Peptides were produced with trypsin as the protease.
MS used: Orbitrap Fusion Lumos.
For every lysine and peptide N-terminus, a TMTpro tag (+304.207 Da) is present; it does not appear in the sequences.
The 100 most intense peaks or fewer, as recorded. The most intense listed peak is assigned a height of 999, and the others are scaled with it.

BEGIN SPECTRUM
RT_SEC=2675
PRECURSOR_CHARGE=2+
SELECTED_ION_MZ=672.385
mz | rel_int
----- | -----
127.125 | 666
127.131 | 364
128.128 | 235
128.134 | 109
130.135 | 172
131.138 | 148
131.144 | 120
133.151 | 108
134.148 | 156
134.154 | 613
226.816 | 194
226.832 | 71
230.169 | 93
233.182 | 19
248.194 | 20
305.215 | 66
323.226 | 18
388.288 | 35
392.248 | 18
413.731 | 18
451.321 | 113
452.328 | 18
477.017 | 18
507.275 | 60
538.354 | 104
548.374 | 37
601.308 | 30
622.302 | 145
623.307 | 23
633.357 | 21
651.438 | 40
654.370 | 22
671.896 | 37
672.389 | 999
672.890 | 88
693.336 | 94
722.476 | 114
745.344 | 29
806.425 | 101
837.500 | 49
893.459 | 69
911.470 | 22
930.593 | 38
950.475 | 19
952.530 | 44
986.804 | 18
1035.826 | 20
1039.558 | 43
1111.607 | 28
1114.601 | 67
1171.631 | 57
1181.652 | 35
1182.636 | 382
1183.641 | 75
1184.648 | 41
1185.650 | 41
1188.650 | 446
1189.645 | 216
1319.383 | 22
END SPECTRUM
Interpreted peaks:
ion	m/z
y1	451.32
y2	538.35
y3	651.44
y4	722.48
y5	837.50
y6	952.53
b1	392.25
b2	507.28
b3	622.30
b4	693.34
b5	806.43
b6	893.46
precursor^2+	672.39
tag ion	305.22
reporter	127.13
reporter	127.13
reporter	128.13
reporter	128.13
reporter	130.14
reporter	131.14
reporter	131.14
reporter	133.15
reporter	134.15
reporter	134.15
y1 iso1	452.33
b3 iso1	623.31
precursor^2+ iso1	672.89
Peptide: SDDALSK
Reliability: confident
PTMs: only the fixed ones
Molecular formula: C45[13C]14H100N10[15N]4O20
Theoretical neutral mass: 1342.7589 Da
Intensity explained: 68%
Bond coverage: 6 of 6
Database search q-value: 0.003
Taxon: Bdellovibrio bacteriovorus
Neutral mass: 1342.755 Da
Peptide ends: one end was not made by the enzyme
Stretches of unproven order: none